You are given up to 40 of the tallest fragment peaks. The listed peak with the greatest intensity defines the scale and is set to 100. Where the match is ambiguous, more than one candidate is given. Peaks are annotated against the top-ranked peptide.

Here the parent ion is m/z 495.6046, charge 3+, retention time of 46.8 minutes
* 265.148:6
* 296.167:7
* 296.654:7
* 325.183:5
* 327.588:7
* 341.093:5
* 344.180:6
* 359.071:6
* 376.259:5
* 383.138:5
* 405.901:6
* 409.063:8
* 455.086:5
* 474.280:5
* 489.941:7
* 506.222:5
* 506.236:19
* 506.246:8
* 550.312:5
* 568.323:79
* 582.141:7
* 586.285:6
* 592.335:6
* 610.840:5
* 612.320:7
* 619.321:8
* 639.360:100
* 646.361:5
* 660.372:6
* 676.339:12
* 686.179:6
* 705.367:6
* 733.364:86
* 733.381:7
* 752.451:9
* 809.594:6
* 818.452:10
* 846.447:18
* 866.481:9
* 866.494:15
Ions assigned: 568.323 -> y_4 | 639.360 -> y_5 | 752.451 -> y_6 | 866.494 -> y_8 | 506.236 -> b_4 | 619.321 -> b_5 | 676.339 -> b_6 | 733.364 -> b_7 | 846.447 -> b_8 | 610.840 -> b_11^2 | 660.372 -> b_12^2 | 550.312 -> y_4-H2O | 705.367 -> a_7 | 818.452 -> a_8 | 474.280 -> int. AFRV
Rank 1: SRDFLGGLAFRVF
Probability correct: 0.99
Molecular formula: C70H105N19O17
Monoisotopic mass: 1483.7936 Da
Mass error: -1.1 ppm
Bonds covered: 8 of 12
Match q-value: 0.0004
Residues whose order the peaks leave open: S1-F4, F10-R11

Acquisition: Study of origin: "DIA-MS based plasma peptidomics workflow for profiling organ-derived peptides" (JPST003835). Sample organism: Mus musculus. Recorded for this sample: material: liver; extract: endogenous peptide extract. Sample preparation did not include digestion with a protease. MS used: timsTOF HT.